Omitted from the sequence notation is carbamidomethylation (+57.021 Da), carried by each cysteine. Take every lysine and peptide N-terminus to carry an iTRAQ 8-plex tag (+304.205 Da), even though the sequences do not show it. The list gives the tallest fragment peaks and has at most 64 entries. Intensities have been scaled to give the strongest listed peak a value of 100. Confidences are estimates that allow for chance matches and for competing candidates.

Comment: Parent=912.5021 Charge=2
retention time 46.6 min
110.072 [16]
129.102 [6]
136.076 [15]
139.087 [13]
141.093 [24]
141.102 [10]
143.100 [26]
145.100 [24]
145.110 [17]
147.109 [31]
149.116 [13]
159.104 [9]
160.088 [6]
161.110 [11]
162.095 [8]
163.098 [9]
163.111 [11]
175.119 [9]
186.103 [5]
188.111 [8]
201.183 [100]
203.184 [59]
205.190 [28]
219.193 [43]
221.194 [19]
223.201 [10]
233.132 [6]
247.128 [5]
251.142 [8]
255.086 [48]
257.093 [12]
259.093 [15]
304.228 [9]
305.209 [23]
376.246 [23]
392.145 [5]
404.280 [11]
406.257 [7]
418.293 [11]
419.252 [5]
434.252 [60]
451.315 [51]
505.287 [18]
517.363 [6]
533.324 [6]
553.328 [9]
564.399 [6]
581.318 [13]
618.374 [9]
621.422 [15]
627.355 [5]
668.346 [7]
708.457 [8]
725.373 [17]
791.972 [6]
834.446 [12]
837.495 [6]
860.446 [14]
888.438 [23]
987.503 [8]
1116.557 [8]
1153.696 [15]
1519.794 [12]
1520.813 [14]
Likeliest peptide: EFSGYVESGLK
Match confidence: 99%
Formula: C69[13C]14H130N18[15N]2O25; Precursor mass error: -1.6 ppm; Cleavages seen: 10 of 10; Protein's organism: Homo sapiens; Neutral mass: 1822.990 Da
Peak identities: imm(Y) at 136.076; cleaved tag at 305.209; a_1 at 406.257; y_5++ at 419.252; b_1 at 434.252; y_1 at 451.315; a_2 at 553.328; y_2 at 564.399; b_2 at 581.318; y_3 at 621.422; b_3 at 668.346; y_4 at 708.457; b_4 at 725.373; y_5 at 837.495; a_5 at 860.446; b_5 at 888.438; b_6 at 987.503; b_7 at 1116.557

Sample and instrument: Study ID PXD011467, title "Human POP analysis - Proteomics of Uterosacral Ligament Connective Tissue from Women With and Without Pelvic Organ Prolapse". The specimen is from Homo sapiens. The sample: material: uterosacral ligament connective tissue. Protein cleavage by trypsin. Instrument used: Q Exactive.